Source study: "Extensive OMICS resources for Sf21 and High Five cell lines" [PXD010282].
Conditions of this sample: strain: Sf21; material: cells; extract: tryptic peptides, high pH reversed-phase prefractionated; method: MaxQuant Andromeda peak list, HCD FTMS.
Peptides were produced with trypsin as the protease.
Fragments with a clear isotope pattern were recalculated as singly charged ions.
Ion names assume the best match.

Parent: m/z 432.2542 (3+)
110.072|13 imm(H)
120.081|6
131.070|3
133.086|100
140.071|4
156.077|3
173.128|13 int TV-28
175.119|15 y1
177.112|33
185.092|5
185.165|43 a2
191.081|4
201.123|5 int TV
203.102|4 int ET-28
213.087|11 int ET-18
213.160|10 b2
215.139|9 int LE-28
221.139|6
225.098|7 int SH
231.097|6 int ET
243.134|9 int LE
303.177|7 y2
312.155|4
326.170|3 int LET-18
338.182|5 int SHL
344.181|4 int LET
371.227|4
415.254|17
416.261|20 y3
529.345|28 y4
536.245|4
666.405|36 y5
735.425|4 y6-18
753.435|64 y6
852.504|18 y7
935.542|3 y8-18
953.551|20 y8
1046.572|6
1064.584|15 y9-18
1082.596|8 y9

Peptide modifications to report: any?
No modifications to list.

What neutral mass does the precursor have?
1293.741 Da, the result of (m/z minus 1.00728) times 3.

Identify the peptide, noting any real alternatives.
VLETVSHLLQR
Confidence: 0.99

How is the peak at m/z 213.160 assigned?
Ion: b2. m/z: 213.160. Corresponds to the first 2 residues (VL), charge 1+.